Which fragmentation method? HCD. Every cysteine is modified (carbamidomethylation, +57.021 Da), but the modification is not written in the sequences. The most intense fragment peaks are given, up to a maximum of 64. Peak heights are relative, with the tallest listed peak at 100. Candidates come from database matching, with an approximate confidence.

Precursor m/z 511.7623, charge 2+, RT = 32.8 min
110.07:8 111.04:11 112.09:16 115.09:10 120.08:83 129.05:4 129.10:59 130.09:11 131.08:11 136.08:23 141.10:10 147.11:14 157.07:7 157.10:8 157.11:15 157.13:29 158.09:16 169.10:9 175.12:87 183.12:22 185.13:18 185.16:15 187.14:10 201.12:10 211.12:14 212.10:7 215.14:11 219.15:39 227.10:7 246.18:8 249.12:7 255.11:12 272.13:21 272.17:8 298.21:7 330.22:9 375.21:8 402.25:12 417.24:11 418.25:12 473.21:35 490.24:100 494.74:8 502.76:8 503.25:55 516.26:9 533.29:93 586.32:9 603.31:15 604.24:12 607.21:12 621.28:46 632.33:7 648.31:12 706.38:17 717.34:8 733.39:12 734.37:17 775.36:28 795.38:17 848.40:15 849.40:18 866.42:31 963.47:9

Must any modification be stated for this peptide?
Negative.

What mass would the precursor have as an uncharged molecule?
1021.510 Da, which is the difference m/z − 1.00728 multiplied by 2.

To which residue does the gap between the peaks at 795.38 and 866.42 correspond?
The interval measures 71.04 and matches alanine (A), residue mass 71.04.

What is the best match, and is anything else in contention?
{"RAFDMINR": 0.99}

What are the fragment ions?
b4 at 490.24, y4 at 533.29, y1 at 175.12, immonium F at 120.08, precursor-NH3^2 at 503.25, b5 at 621.28, b4-NH3 at 473.21, y7 at 866.42, y2-NH3 at 272.13, y7-NH3 at 849.40, b6 at 734.37, y6 at 795.38, y1-NH3 at 158.09, immonium R-NH3 at 112.09, b7 at 848.40, y1-H2O at 157.11, b2-NH3 at 211.12, y3 at 402.25, b5-NH3 at 604.24, y5 at 648.31, y4-NH3 at 516.26, b3 at 375.21, b6-NH3 at 717.34, precursor-H2O^2 at 502.76

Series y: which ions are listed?
y1, y3, y4, y5, y6 and y7.